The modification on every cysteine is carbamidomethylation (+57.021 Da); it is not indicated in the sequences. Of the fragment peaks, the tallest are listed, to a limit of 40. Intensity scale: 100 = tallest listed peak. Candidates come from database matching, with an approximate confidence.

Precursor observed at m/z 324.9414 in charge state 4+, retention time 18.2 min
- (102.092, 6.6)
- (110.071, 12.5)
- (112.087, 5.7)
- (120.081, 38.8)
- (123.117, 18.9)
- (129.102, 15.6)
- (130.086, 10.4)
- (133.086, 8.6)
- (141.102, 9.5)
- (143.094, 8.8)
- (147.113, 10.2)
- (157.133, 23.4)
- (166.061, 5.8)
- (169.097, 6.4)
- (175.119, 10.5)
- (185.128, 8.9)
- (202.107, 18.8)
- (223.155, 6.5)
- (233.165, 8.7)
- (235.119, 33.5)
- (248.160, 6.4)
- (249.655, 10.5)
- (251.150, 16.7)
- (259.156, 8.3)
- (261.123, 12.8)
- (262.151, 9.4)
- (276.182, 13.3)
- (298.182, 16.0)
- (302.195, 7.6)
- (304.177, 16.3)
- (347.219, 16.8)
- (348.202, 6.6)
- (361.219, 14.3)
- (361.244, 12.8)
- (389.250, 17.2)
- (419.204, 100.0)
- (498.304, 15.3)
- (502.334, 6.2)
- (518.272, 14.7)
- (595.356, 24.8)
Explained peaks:
147.113  y1 +K
248.160  y2 +T
361.244  y3 +L
498.304  y4 +H
249.655  y4^2
595.356  y5 +P
298.182  y5^2
304.177  b2 +RF
419.204  b3 +D
518.272  b4 +V
129.102  y1-H2O
130.086  y1-NH3
276.182  a2
141.102  int AP-CO
157.133  int LA-CO
169.097  int AP
185.128  int LA
223.155  int HL-CO
235.119  int PH
251.150  int HL
348.202  int PHL
110.071  imm(H)
112.087  imm(R-NH3)
120.081  imm(F)
What it could be:
1. RFDVLAPHLTK, 99%
PTMs: none; Formula: C60H97N17O15; Mass error: +1.1 ppm; Explained intensity: 71%; Bonds covered: 8 of 10; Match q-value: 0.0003; From protein: Unconventional myosin-XVIIIa (Myo18a, Q9JMH9); Neutral mass: 1295.736 Da

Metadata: Species: Mus musculus. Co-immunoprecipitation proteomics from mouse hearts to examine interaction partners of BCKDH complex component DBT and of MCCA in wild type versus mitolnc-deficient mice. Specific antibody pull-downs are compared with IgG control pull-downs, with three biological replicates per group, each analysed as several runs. The sample: genotype: wild type; treatment: IgG control pull-down. Digestion: trypsin. Spectra were recorded on Q Exactive using HCD fragmentation.